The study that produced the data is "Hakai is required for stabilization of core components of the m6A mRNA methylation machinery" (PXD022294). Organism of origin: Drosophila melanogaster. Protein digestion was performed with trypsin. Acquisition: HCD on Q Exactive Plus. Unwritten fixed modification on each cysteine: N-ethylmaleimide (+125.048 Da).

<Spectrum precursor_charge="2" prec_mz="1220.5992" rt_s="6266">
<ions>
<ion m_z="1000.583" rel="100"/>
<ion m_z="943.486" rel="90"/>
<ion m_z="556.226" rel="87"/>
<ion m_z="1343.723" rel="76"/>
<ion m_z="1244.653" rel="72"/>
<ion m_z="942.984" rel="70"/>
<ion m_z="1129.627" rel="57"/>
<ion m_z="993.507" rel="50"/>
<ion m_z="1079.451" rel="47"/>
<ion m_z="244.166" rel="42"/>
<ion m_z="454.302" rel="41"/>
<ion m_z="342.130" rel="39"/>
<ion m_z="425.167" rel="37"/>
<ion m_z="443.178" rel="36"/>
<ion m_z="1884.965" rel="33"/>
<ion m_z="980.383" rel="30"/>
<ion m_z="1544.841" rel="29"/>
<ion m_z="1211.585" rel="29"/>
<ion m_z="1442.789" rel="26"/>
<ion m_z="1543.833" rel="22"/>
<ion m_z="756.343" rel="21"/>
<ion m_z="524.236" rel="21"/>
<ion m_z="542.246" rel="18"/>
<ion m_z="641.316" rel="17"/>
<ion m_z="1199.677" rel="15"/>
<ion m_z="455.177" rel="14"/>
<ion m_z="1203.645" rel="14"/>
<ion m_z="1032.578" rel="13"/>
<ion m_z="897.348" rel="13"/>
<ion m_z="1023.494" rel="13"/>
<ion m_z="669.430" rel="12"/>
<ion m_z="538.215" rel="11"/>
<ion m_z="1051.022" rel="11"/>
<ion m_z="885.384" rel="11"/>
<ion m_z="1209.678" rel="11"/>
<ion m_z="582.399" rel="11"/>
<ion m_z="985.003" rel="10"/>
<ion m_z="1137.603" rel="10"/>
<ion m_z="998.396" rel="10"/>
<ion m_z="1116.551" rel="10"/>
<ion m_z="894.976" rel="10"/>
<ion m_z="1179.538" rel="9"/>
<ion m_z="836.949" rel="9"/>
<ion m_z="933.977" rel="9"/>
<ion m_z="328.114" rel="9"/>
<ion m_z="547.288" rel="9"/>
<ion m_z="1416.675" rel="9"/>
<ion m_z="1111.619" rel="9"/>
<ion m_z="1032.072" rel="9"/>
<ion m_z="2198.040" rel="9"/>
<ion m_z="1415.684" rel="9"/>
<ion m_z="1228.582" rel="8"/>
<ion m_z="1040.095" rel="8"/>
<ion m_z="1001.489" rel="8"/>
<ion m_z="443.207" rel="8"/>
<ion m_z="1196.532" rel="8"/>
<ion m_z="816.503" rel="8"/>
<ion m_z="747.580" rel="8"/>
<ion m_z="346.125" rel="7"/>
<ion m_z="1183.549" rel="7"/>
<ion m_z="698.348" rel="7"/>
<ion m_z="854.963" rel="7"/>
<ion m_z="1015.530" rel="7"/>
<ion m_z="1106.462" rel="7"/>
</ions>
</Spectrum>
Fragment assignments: y9 = 1000.583; y17^2 M+1 = 943.486; b5 = 556.226; y12 = 1343.723; y11 = 1244.653; y17^2 = 942.984; y10 = 1129.627; y18^2 = 993.507; b10-H2O = 1079.451; y2 = 244.166; y4 = 454.302; internal PDE = 342.130; internal EDTP = 443.178; y17 = 1884.965; b9-H2O = 980.383; y14 M+1 = 1544.841; precursor-H2O^2 = 1211.585; y13 = 1442.789; y14 = 1543.833; internal PDETV = 542.246; internal PDETVV = 641.316; b4 = 455.177; b8 = 897.348; y6 = 669.430; b5-H2O = 538.215; y19^2 = 1051.022; y5 = 582.399; y18-NH3^2 = 985.003; b9 = 998.396; y15^2 = 836.949; y17-H2O^2 = 933.977; internal EDT-H2O = 328.114; internal PSFSK = 547.288; y10-H2O = 1111.619; b11 = 1196.532; y7 = 816.503; internal EDT = 346.125
Possible peptides:
#1 (-17.03)-QVEDTPDETVVDEPSFSKPLPK | 0.99
PTMs: cyclisation to pyroglutamate on the N-terminus
Precursor error: +6.0 ppm
Matched intensity: 79%
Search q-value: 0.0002
Precursor neutral mass: 2439.184 Da
Order not shown by the fragments: Q1-E3, P6-D7, P14-S15, P19-L20, P21-K22